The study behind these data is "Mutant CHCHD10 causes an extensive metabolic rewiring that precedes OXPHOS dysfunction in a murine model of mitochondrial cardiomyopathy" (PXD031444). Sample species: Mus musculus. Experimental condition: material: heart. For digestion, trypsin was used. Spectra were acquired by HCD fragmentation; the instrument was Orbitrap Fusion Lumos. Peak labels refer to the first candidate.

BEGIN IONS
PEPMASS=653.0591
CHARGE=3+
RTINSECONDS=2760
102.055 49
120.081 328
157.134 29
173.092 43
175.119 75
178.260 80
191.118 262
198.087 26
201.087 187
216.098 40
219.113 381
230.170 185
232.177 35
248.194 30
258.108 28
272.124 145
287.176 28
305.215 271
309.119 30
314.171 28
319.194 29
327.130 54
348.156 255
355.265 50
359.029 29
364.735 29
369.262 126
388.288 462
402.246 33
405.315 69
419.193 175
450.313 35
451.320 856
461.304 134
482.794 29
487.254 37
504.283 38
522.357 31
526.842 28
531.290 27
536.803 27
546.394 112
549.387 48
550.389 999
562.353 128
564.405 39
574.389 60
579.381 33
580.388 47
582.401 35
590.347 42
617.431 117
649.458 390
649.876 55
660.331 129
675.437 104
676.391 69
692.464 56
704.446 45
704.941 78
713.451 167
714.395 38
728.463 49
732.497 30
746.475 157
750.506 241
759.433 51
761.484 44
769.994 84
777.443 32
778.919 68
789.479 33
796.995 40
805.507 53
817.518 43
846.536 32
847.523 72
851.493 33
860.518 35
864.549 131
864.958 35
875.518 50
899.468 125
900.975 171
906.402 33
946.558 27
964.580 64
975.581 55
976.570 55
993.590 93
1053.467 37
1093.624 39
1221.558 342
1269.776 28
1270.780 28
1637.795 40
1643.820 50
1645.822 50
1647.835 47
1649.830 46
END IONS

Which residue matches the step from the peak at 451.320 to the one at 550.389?
Observed difference: 99.069. Matching residue: valine (V). Residue mass: 99.068.

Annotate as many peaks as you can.
451.32	y1 +K[TMTpro]
550.39	y2 +V
649.46	y3 +V
750.51	y4 +T
864.55	y5 +N
993.59	y6 +E
713.45	y7 2+ +K[TMTpro]
769.99	y8 2+ +L
805.51	y9 2+ +A
219.11	b2 +FA
348.16	b3 +E
419.19	b4 +A
964.58	b6 +LK[TMTpro]
482.79	b6 2+
1093.62	b7 +E
732.50	y4-H2O
846.54	y5-H2O
847.52	y5-NH3
975.58	y6-H2O
976.57	y6-NH3
704.45	y7-H2O 2+
704.94	y7-NH3 2+
761.48	y8-NH3 2+
797.00	y9-NH3 2+
191.12	a2
173.09	internal AE-CO
198.09	internal NT-H2O
201.09	internal AE
216.10	internal NT
272.12	internal AEA
314.17	internal EAL
546.39	internal LK[TMTpro]
562.35	internal K[TMTpro]E
617.43	internal ALK[TMTpro]
675.44	internal LK[TMTpro]E
676.39	internal K[TMTpro]EN
746.48	internal EALK[TMTpro]
777.44	internal K[TMTpro]ENT
789.48	internal LK[TMTpro]EN
102.06	imm E
120.08	imm F
305.22	tag ion

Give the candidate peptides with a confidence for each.
FAEALK[TMTpro]ENTVVK[TMTpro]
Confidence in the match: 0.99
Lower-ranked matches: none

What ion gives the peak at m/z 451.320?
The peak at m/z 451.320 is y1: the last residue (K), charge 1+.

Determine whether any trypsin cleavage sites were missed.
1 found, after K6.

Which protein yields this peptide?
Leiomodin-2 (Lmod2, Q3UHZ5), residues 239 to 250.

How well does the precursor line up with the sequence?
+0.7 ppm, based on a calculated m/z of 653.0586.